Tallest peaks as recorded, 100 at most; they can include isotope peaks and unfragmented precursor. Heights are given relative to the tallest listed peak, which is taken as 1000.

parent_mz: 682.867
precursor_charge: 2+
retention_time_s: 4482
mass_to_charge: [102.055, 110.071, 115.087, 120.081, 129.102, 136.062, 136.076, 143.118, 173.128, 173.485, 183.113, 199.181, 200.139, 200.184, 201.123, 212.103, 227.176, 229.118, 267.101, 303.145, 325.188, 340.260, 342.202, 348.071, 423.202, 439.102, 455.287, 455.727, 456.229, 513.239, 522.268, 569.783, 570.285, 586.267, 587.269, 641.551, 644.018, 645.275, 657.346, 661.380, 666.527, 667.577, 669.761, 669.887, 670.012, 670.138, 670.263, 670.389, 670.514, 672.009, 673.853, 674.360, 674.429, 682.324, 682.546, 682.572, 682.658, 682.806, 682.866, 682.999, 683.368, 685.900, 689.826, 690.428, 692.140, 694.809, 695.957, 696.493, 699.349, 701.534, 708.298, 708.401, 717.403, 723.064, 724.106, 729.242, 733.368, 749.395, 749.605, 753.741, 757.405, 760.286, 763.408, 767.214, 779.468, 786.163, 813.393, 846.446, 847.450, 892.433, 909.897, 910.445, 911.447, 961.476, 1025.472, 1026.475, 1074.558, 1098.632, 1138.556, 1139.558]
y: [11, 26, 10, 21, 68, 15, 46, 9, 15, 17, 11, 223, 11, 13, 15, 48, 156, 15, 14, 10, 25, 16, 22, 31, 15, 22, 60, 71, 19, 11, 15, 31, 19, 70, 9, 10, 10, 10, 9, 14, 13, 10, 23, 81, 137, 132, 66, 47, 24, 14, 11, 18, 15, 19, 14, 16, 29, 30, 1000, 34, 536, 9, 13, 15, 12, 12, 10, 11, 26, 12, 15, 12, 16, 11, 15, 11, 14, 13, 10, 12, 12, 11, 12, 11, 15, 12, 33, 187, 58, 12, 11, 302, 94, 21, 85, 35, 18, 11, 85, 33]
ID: LLLDPNIYRTM(+15.99), 99%
Matched intensity: 72%
Protein match: Zinc finger protein AEBP2 (AEBP2, Q6ZN18)
Position in protein: 486-496
Taxon: Homo sapiens
Stretches of unproven order: T10-M11
Peak annotations: 267.101 -> y2; 423.202 -> y3; 586.267 -> y4; 699.349 -> y5; 813.393 -> y6; 910.445 -> y7; 455.727 -> y7(2+); 1025.472 -> y8; 513.239 -> y8(2+); 1138.556 -> y9; 569.783 -> y9(2+); 227.176 -> b2; 340.260 -> b3; 455.287 -> b4; 779.468 -> b7; 1098.632 -> b9; 102.055 -> y1-CH4SO; 522.268 -> y4-CH4SO; 749.395 -> y6-CH4SO; 846.446 -> y7-CH4SO; 892.433 -> y7-H2O; 961.476 -> y8-CH4SO; 1074.558 -> y9-CH4SO; 199.181 -> a2; 682.866 -> parent(2+); 201.123 -> int(LD-CO); 212.103 -> int(PN); 229.118 -> int(LD); 325.188 -> int(PNI); 342.202 -> int(LLD); 136.076 -> imm. Y; 200.184 -> a2 iso1; 456.229 -> y7(2+) iso1; 570.285 -> y9(2+) iso1; 587.269 -> y4 iso1; 683.368 -> parent(2+) iso1; 847.450 -> y7-CH4SO iso1; 911.447 -> y7 iso1; 1026.475 -> y8 iso1; 1139.558 -> y9 iso1

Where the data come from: Derived from Homo sapiens. Sample conditions: run type: fraction series; strain: SK-N-MC expressing HLA-A*02:01; material: cells; health: Ewing sarcoma; treatment: interferon gamma; dose: 100 IU/mL; time: 24 h; extract: HLA class I peptides (bb7.2 immunoprecipitation); fraction: 9. No enzymatic digestion preceded the measurement of these peptides. Instrument: Orbitrap Fusion; fragmentation: HCD.